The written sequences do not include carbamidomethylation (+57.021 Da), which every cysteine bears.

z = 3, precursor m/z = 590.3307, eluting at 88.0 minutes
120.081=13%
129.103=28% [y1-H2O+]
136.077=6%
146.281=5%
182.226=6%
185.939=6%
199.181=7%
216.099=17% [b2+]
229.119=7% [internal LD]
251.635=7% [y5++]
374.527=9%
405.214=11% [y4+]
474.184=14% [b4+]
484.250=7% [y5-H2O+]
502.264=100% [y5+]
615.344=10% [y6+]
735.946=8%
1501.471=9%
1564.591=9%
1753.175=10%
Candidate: NTEEILLDLLLPGSNK - 90%
Molecular formula: C78H133N19O27 | Mass error: +4.8 ppm | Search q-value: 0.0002 | Measured neutral mass: 1767.970 Da | Order not shown by the fragments: N1-T2, I5-L10, G13-K16

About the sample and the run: The sample: material: cell pellet. The protease here was trypsin. Data were collected on Q Exactive.